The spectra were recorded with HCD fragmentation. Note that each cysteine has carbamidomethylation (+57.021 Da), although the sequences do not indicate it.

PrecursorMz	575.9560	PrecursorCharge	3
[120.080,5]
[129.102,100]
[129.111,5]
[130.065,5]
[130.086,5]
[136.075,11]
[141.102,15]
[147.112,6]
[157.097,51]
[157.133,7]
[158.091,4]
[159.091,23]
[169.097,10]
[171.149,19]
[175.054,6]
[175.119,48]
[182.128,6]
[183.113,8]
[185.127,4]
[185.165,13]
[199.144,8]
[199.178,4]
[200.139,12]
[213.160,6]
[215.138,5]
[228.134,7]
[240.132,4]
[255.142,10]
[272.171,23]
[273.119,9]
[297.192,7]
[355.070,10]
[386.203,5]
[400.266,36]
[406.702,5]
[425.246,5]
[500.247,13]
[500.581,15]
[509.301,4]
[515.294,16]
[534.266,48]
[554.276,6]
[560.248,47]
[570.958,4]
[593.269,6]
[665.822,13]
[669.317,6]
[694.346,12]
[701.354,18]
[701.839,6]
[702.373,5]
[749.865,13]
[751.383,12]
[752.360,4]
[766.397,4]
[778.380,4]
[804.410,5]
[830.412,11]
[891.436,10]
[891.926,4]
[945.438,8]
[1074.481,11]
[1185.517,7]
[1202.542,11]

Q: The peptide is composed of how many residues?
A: Number of residues: 14.

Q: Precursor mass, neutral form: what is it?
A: Computed: 1724.846 Da. Method: (m/z − 1.00728) × 3.

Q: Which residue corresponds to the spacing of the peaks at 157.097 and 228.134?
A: gap=71.037; residue=alanine (A); residue mass=71.037

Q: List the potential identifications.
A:
- [Carbamyl]-LAPAKQEDEWDKPR | 99%

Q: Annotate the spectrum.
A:
mz,ion
129.102,a1
141.102,int. AP-CO
157.097,b1
158.091,y1-NH3
159.091,Imm-W
169.097,int. AP
175.119,y1
200.139,a2
228.134,b2
240.132,int. APA
255.142,y2-NH3
272.171,y2
297.192,a3
386.203,int. KQE
400.266,y3
406.702,y6-H2O++
425.246,int. PAKQ
500.247,y12+++
500.581,y12+++ M+1
515.294,y4
665.822,y10++
669.317,int. PAKQED
749.865,y12++
830.412,y6
945.438,y7
1074.481,y8
1185.517,y9-NH3
1202.542,y9